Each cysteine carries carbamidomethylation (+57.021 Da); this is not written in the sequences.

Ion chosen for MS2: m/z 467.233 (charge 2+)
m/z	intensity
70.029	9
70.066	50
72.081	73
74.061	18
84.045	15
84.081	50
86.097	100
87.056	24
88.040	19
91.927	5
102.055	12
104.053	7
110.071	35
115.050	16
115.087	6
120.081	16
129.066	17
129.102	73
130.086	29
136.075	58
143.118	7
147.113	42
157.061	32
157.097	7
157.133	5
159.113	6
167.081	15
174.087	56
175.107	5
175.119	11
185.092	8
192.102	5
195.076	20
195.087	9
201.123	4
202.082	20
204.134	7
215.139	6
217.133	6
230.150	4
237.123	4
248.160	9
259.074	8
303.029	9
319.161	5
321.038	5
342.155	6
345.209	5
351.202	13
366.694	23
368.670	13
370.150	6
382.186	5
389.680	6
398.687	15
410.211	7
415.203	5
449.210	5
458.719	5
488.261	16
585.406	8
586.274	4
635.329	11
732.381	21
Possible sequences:
- NSPFHGFK | secure
Modifications: none | Chemical formula: C44H60N12O11 | Monoisotopic mass: 932.4505 Da | Matched intensity: 45% | Bonds covered: 6 of 7 | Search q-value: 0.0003 | Protein match: Dihydroorotase (pyrC, A3DE07) | Residues: 397-404 | Observed mass: 932.451 Da
Peak labels:
ion	m/z
y1-H2O+	129.102
a2+	174.087
imm(K-NH3)	84.081
imm(P)	70.066
y1+	147.113
imm(H)	110.071
y1-NH3+	130.086
a1+	87.056
y6++	366.694
y6+	732.381
b2+	202.082
imm(F)	120.081
y4+	488.261
y3+	351.202
y5+	635.329
y7++	410.211
internal FHG	342.155
precursor-NH3++	458.719
internal PFH	382.186
internal PFHGF	586.274

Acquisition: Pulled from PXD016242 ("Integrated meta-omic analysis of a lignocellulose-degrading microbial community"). Conditions of this sample: organism: SEM1b microbial consortium (Ruminiclostridium thermocellum, Coprothermobacter proteolyticus, Methanothermobacter thermautotrophicus and others); material: cells from culture; medium: spruce cellulose medium; time: 13 h. The peptides come from proteins digested with trypsin. MS2 spectra: HCD, acquired on Q Exactive.